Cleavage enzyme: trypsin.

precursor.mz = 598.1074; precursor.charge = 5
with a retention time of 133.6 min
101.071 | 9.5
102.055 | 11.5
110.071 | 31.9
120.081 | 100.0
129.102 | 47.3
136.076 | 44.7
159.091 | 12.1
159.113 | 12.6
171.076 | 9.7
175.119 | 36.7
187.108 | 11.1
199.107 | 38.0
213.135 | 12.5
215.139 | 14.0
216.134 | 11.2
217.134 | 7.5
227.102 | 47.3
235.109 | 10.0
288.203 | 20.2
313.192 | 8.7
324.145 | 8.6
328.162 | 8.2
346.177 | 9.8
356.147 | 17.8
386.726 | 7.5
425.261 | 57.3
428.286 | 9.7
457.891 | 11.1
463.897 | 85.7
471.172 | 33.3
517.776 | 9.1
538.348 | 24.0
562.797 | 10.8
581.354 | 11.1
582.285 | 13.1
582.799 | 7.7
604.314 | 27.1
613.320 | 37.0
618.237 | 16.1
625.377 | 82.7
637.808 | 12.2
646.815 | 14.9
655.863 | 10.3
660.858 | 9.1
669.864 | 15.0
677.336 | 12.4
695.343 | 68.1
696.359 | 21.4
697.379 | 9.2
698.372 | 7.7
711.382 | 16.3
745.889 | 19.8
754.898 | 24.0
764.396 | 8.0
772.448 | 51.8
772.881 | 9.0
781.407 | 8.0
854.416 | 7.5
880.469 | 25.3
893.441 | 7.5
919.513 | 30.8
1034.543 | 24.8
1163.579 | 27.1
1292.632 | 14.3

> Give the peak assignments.
175.119 y1; 288.203 y2; 425.261 y3; 213.135 y3^2+; 538.348 y4; 625.377 y5; 313.192 y5^2+; 772.448 y6; 386.726 y6^2+; 919.513 y7; 1034.543 y8; 517.776 y8^2+; 1163.579 y9; 1292.632 y10; 646.815 y10^2+; 695.343 y11^2+; 463.897 y11^3+; 187.108 b2; 428.286 b4; 880.469 b7; 562.797 b9^2+; 613.320 b10^2+; 669.864 b11^2+; 637.808 y10-18^2+; 604.314 b10-18^2+; 660.858 b11-18^2+; 711.382 b12-18^2+; 754.898 b13-18^2+; 159.113 a2; 199.107 internal PE-28; 215.139 internal TL; 216.134 internal SK; 227.102 internal PE; 235.109 internal FS; 324.145 internal WH; 346.177 internal PFT; 356.147 internal PEE; 471.172 internal PEED; 618.237 internal PEEDF; 102.055 imm E; 110.071 imm H; 120.081 imm F; 159.091 imm W

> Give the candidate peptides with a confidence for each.
VSKLEWHPFTLTSAPEEDFFSIHIR (confident)

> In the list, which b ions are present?
b2, b4, b7, b9, b10 and b11.

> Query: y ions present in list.
y1, y2, y3, y4, y5, y6, y7, y8, y9, y10 and y11.

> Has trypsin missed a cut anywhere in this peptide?
1: after K3.

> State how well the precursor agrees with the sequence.
m/z (calc) = 598.1078; error = -0.6 ppm.